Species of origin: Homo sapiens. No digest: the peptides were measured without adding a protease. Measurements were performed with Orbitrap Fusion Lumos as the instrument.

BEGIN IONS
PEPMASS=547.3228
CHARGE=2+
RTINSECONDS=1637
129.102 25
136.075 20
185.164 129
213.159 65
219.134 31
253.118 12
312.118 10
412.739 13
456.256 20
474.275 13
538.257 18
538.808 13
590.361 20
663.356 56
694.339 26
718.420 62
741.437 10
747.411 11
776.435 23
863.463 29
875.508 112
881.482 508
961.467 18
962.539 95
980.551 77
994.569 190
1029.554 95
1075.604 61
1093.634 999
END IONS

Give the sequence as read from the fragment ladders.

The neutral mass is 1092.631 Da for the 2+ precursor at m/z 547.3228.

y ladder (C-terminus first), start = water + proton (19.018):
y2 219.134: +200.116 = a mass that would fit L/I + S, or T + V
y(n) 590.361: +371.227 = a gap (residues unknown)
y(n) 718.420: +128.059 = Q
y(n) 881.482: +163.062 = Y
y(n) 994.569: +113.087 = L/I
The gap from the last y ion to the whole peptide (MH+) is 99.07, which corresponds to V

Take a proton (1.007) as the start and read the b series from the N-terminus:
b2 213.159: +212.152 = a mass that would fit L/I + V
b(n) 747.411: +534.252 = a gap (residues unknown)
b(n) 875.508: +128.097 = K
b(n) 962.539: +87.031 = S
Difference between MH+ less water and the last b ion: 113.09 = L/I

From b 747.411, y 590.361 and the neutral mass: 243.13 = a mass that would fit D + K, or R + S

Together the steps give VLYQ(243.13 Da)KSL, with each open stretch written as its mass. Read L as L or I.

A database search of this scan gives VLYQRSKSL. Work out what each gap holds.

243.13: RS, 243.133 by calculation
Its calculated mass is 1092.629 Da, and the precursor gives 1092.631.

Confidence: 0.99
Annotation:
136.075 imm Y
185.164 a2
213.159 b2
219.134 y2
538.808 precursor-17(2+)
590.361 y5
718.420 y6
747.411 b6
863.463 y7-18
875.508 b7
881.482 y7
962.539 b8
994.569 y8
1093.634 precursor